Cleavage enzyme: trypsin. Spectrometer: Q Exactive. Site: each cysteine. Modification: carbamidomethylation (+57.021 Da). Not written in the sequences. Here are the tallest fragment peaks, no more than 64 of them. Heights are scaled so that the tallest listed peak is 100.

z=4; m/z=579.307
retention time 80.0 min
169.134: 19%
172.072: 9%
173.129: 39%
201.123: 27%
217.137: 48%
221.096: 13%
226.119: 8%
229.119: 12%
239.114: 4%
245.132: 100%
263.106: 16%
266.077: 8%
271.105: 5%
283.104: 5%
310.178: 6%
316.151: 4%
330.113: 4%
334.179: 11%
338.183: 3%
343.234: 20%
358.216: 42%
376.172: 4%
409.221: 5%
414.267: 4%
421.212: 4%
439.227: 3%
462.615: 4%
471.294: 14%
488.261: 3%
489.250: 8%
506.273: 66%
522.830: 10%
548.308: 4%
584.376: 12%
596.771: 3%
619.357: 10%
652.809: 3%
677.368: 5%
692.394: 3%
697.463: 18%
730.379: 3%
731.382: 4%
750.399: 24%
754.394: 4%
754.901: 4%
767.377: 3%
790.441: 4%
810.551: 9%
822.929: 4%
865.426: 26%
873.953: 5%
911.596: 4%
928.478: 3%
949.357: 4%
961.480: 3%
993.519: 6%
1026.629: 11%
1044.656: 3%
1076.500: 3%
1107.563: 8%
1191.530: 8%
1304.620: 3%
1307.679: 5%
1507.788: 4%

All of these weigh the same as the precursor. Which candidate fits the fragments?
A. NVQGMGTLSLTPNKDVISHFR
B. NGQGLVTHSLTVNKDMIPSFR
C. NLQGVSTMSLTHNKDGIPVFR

Option B, NGQGLVTHSLTVNKDMIPSFR. Matches (b and y ions) = 1 for A, 13 for B and 0 for C.

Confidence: confident
Annotation: y4 506.273 | y7 865.426 | y6 750.399 | y5 619.357 | b2 172.072 | y4-NH3 489.250 | y9 1107.563 | y5²⁺ 310.178 | y8 993.519 | b3-NH3 283.104 | y3 409.221 | y11 1307.679 | y13²⁺ 13C 754.901 | y13²⁺ 754.394 | y14²⁺ 822.929 | y13 1507.788 | int. VTH 338.183 | y4-H2O 488.261